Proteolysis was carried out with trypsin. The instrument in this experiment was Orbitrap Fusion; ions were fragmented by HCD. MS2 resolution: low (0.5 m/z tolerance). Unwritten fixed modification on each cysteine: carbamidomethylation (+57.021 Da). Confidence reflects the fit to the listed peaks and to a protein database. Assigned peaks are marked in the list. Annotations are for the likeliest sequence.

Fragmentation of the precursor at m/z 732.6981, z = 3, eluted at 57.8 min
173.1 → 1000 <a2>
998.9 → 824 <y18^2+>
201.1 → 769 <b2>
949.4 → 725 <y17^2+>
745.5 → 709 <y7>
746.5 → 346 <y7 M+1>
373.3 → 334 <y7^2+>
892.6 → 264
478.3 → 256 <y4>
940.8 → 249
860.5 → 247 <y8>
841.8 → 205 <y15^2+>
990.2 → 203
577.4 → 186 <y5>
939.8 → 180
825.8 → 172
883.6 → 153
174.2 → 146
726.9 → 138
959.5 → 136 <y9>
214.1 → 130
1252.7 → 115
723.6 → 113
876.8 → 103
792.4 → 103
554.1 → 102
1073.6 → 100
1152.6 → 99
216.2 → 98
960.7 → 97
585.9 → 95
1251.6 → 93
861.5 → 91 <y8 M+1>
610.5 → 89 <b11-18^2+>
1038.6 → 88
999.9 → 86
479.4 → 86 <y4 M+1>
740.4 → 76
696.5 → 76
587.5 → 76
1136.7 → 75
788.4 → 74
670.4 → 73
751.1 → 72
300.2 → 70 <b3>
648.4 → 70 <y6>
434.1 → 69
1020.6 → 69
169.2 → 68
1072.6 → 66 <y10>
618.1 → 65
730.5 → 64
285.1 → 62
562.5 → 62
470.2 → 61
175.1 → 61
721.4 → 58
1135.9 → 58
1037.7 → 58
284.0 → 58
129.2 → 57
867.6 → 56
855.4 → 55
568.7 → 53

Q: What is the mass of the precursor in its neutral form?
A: 2195.072 Da, from (m/z − 1.00728) × 3.

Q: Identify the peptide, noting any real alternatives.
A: SLVNTVEDHEIVDPAVSSER
Probability: 99%
Alternative assignments: none close

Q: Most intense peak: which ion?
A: m/z 173.1 corresponds to a2, i.e. the first 2 residues (SL), charge 1+, minus CO.

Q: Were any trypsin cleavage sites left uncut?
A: Missed sites: 0.

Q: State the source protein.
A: Hsp33-like chaperonin (TK0001_3923, A0A2N9AT57), residues 236 to 255 (other genes whose proteins hold it: 2).

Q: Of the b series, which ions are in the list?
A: b2 and b3.